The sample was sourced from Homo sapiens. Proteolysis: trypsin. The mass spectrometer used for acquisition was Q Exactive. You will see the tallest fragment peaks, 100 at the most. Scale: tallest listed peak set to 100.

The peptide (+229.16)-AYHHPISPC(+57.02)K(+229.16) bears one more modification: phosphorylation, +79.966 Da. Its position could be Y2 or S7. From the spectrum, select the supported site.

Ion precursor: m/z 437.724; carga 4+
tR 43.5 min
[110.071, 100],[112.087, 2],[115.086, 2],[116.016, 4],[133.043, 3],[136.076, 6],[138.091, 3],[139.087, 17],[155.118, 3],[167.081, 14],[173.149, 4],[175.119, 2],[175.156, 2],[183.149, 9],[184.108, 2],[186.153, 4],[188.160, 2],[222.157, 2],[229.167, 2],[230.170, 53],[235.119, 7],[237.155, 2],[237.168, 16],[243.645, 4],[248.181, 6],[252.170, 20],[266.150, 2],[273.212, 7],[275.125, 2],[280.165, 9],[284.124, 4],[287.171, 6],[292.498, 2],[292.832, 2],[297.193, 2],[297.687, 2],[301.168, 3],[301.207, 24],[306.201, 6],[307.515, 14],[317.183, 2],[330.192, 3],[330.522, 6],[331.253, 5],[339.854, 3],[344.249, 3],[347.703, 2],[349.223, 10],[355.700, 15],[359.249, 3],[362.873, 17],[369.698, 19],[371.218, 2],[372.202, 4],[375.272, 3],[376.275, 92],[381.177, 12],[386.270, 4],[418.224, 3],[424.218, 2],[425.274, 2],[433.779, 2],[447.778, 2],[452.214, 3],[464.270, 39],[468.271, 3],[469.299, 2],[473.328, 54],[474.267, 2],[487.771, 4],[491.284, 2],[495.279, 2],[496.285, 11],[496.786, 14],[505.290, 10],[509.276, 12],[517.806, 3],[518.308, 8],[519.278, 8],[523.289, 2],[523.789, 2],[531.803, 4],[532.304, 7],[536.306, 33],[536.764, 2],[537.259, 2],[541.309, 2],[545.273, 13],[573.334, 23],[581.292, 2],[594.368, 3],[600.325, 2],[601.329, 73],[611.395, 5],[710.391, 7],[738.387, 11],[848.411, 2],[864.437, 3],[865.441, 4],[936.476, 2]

On the basis of b4 2+ at 369.698, b2 at 464.270 and b3 at 601.329, the site that fits is S7, not Y2. The modification lies on S7, hence (+229.16)-AYHHPIS(+79.97)PC(+57.02)K(+229.16).

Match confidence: near certain, 99%
Ions assigned: 376.275 (y1), 536.306 (y2), 317.183 (y3 2+), 301.207 (b1), 464.270 (b2), 601.329 (b3), 301.168 (b3 2+), 738.387 (b4), 369.698 (b4 2+), 418.224 (b5 2+), 359.249 (y1-NH3), 519.278 (y2-NH3), 509.276 (b7-H3PO4 2+), 273.212 (a1), 573.334 (a3), 710.391 (a4), 235.119 (int HP), 275.125 (int HH), 110.071 (immonium H), 133.043 (immonium C(cam)), 136.076 (immonium Y), 230.170 (whole tag)